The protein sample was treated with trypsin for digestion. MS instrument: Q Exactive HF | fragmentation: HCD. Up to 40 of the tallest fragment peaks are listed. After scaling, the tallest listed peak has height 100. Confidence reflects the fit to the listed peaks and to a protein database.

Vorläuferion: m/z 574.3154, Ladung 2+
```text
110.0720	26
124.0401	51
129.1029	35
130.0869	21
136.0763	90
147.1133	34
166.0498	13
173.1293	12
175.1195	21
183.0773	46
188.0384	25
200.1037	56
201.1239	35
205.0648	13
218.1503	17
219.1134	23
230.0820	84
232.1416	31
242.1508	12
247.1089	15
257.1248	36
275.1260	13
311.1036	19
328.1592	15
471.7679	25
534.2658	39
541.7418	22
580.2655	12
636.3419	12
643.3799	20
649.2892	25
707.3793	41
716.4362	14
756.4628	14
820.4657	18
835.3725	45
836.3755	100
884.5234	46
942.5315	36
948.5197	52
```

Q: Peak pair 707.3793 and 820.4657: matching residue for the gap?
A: The difference is 113.0864, which corresponds to leucine or isoleucine (L/I), residue mass 113.0841.

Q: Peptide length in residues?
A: 12 residues long.

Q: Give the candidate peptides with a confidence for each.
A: {"AQGAIAM[Oxidation]ASIAK": 0.99}

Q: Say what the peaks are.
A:
  129.10 y1-H2O
  130.09 y1-NH3
  147.11 y1
  183.08 b2-NH3
  200.10 b2
  201.12 y2-NH3
  218.15 y2
  242.15 int. GAI
  257.12 b3
  328.16 b4
  636.34 y6
  643.38 y7-CH4SO
  707.38 y7
  756.46 y8-CH4SO
  820.47 y8
  884.52 y10-CH4SO
  948.52 y10